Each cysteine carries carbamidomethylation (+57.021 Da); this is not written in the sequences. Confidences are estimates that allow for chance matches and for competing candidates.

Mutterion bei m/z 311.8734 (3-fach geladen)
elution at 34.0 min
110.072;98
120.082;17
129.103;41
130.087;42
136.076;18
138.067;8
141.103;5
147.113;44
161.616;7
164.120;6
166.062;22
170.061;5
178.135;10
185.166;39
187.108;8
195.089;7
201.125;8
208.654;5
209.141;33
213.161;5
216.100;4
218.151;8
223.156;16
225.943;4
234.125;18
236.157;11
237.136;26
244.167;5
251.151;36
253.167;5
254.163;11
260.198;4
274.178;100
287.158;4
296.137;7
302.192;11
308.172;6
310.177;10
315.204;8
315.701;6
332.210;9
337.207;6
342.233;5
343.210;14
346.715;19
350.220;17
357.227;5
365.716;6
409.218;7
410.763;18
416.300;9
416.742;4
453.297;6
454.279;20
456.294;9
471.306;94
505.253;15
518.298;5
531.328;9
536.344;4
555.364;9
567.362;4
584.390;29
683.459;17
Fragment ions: 110.072: immonium H, 129.103: y1-H2O, 130.087: y1-NH3, 147.113: y1, 185.166: internal VI-CO, 201.125: y2-NH3, 209.141: internal HV-CO, 213.161: internal VI, 218.151: y2, 223.156: a2, 236.157: y4++, 237.136: internal HV, 251.151: b2, 254.163: internal PR, 274.178: y7+++, 332.210: b3-H2O, 342.233: y6++, 350.220: b3, 357.227: y3-NH3, 410.763: y7++, 453.297: y4-H2O, 454.279: y4-NH3, 471.306: y4, 567.362: y5-NH3, 584.390: y5, 683.459: y6
ID: LHVIPRAK, confident, 99%
Modifications: none
Molecular formula: C43H76N14O9
Precursor mass error: +6.8 ppm
Share of listed intensity explained: 70%
Source protein: U3 small nucleolar RNA-interacting protein 2 (RRP9, O43818)
Organism: Homo sapiens
Order not fixed by the main ion series: P5-R6

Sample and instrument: The sample was taken from Homo sapiens. Sample details: method: Q Exactive, LC-MS/MS. The protease here was trypsin. Fragmentation technique: HCD.